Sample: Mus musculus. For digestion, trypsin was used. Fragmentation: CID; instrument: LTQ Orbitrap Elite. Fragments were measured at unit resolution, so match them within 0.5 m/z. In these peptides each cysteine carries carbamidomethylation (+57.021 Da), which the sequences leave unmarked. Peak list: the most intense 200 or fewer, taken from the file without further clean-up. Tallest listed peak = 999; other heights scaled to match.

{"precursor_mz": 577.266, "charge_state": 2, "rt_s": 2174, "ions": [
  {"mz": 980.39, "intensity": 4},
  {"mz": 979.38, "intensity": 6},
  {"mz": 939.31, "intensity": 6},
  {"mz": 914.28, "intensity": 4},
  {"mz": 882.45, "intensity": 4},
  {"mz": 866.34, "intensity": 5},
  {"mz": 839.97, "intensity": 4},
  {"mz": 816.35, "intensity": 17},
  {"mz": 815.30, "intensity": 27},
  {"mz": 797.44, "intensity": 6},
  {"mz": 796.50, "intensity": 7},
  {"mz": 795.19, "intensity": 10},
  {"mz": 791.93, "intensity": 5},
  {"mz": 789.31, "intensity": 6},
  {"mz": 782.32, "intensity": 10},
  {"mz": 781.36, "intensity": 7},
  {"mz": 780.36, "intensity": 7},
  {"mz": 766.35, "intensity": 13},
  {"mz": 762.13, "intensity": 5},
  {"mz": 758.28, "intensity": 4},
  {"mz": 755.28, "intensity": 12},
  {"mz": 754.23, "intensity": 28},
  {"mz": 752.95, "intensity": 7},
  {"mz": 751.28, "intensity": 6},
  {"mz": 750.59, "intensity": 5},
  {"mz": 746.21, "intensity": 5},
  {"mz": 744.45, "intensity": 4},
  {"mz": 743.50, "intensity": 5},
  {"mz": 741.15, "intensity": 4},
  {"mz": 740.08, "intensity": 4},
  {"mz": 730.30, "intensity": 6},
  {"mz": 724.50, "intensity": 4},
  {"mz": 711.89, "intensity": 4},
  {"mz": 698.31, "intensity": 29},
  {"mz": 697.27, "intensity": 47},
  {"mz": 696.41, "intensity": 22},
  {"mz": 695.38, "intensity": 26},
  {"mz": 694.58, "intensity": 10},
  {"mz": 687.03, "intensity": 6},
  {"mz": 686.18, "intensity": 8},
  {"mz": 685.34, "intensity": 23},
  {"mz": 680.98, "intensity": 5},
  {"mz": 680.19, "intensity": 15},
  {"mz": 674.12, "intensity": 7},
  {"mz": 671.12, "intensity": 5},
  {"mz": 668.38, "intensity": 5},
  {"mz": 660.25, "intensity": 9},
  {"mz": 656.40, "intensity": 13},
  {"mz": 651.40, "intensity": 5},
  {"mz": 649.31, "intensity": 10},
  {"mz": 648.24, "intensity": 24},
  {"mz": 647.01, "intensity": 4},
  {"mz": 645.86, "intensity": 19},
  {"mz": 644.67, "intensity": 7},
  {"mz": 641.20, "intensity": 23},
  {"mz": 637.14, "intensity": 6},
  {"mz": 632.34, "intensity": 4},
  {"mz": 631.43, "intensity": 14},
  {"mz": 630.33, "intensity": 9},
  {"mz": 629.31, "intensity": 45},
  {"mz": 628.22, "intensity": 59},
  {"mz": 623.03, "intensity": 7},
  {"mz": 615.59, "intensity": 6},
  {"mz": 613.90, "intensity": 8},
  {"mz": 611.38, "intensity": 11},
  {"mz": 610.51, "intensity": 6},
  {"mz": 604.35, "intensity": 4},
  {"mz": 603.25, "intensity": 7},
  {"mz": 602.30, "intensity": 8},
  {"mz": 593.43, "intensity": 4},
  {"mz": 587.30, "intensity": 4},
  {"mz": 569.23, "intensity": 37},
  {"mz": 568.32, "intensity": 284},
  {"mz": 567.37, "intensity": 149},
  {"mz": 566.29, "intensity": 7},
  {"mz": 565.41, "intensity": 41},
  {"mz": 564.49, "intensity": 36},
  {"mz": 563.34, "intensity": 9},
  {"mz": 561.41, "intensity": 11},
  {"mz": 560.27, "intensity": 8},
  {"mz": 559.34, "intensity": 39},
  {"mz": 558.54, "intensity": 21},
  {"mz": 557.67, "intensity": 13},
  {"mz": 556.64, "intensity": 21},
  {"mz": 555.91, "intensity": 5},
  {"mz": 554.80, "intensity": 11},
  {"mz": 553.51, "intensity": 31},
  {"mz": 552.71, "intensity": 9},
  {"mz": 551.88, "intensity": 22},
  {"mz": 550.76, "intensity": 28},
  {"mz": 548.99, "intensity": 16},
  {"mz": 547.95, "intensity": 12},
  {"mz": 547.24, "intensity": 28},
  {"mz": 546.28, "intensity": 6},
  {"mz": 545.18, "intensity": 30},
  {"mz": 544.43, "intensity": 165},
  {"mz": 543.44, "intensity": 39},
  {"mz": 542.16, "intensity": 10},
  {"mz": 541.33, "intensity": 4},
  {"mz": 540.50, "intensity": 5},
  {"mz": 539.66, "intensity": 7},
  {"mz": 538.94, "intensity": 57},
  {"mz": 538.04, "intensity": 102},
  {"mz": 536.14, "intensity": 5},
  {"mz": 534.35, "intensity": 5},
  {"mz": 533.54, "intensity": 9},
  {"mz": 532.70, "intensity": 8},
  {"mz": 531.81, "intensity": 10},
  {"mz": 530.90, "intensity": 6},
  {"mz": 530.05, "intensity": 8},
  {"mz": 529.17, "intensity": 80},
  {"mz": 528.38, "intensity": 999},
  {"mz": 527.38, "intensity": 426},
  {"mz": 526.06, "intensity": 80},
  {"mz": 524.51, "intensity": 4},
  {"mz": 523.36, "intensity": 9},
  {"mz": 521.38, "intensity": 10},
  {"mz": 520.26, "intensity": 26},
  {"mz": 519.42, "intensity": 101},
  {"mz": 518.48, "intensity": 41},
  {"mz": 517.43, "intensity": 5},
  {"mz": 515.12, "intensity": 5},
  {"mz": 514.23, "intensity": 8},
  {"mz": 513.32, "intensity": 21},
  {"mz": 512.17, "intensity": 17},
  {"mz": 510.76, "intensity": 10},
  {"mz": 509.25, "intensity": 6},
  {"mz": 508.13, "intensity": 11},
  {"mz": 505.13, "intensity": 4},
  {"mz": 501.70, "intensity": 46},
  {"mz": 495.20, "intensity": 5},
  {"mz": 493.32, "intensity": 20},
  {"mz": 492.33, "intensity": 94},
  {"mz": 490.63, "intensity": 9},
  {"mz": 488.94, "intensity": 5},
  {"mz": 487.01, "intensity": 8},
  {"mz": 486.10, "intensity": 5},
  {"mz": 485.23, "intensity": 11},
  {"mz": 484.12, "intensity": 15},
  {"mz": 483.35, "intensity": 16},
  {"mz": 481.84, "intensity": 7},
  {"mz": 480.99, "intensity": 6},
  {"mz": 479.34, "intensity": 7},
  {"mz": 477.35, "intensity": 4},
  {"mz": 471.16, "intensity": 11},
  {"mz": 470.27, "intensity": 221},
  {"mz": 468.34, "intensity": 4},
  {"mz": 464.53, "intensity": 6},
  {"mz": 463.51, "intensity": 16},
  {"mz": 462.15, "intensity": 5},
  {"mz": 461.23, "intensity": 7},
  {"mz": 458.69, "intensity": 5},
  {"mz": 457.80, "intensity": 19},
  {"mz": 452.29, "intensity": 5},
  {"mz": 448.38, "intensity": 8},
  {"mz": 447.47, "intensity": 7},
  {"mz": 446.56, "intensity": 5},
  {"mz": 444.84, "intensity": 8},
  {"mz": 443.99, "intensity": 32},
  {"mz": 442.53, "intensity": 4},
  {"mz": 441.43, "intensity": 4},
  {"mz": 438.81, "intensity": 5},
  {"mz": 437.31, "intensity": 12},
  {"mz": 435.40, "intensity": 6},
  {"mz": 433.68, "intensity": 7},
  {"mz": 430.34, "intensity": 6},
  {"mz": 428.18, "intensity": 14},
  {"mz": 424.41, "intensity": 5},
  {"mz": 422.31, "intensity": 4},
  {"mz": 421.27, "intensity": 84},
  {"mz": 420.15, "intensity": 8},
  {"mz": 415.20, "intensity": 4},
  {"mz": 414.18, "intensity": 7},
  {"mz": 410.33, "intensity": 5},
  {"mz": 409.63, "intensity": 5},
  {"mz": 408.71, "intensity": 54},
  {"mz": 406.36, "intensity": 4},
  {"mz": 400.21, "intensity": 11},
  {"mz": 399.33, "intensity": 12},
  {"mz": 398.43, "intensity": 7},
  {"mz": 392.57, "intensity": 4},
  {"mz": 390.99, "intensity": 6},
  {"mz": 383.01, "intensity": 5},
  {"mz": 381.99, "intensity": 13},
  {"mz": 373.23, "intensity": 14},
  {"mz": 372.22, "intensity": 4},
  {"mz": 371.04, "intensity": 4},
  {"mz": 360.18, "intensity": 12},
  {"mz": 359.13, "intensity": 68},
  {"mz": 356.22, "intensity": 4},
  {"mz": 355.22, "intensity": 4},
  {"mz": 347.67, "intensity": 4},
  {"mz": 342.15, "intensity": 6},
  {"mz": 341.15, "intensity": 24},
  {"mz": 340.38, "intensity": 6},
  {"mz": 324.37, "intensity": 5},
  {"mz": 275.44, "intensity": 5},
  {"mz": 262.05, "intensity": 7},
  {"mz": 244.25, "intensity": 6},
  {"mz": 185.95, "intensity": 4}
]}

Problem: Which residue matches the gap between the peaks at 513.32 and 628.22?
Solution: Subtraction gives 114.90, which matches the residue mass of aspartate (D) (115.03).

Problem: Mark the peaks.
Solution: 528.38: precursor-98^2 | 527.38: y9^2 | 568.32: precursor-18^2 | 470.27: y8^2 | 421.27: y8-98^2 | 526.06: y4 | 359.13: y3 | 628.22: b6 | 697.27: b7-98 | 754.23: y6 | 341.15: y3-18 | 641.20: y5 | 513.32: b5 | 360.18: y3 isotope | 755.28: y6 isotope | 514.23: b5 isotope

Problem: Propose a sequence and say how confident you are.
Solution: VDGKLDS[Phospho]PSR
Certainty: high, 95%
Also possible: -